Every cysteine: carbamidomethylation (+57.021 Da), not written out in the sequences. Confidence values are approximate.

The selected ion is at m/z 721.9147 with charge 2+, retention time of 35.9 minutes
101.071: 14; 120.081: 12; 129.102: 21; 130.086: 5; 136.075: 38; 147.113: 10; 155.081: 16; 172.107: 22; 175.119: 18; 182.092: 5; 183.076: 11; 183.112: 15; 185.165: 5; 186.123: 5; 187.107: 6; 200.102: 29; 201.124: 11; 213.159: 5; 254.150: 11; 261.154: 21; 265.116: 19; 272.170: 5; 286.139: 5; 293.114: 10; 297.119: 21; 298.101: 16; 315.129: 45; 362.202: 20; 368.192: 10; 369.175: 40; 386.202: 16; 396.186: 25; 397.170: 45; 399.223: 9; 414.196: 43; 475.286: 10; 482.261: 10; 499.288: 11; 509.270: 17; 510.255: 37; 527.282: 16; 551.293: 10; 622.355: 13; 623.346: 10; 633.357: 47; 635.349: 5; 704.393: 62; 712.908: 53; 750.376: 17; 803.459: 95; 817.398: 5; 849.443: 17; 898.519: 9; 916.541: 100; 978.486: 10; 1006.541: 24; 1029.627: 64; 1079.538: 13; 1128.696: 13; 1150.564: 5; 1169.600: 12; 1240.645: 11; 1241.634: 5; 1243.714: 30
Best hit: QADVIIVAGTLTNK (medium); alternatively QADVLIVAGTLTNK (very low)
These differ only by I and L, which have the same mass.
Peak assignments, assuming the first: 101.071 (a1); 129.102 (y1-H2O); 130.086 (y1-NH3); 147.113 (y1); 172.107 (a2); 182.092 (b2-H2O); 183.076 (b2-NH3); 185.165 (VI-CO internal); 200.102 (b2); 213.159 (VI internal); 261.154 (y2); 286.139 (ADV internal); 297.119 (b3-H2O); 298.101 (b3-NH3); 315.129 (b3); 362.202 (y3); 386.202 (a4); 396.186 (b4-H2O); 397.170 (b4-NH3); 399.223 (ADVI internal); 414.196 (b4); 475.286 (y4); 499.288 (a5); 509.270 (b5-H2O); 510.255 (b5-NH3); 527.282 (b5); 633.357 (y6); 704.393 (y7); 712.908 (parent-H2O 2+); 803.459 (y8); 916.541 (y9); 1029.627 (y10); 1128.696 (y11); 1243.714 (y12)

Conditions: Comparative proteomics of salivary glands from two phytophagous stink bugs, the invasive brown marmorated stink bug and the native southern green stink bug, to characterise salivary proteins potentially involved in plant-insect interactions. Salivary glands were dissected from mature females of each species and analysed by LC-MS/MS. Sample conditions: material: salivary glands (mature females); extract: soluble protein, trypsin digest. Enzyme used for proteolysis: trypsin. Acquisition was done on Q Exactive Plus.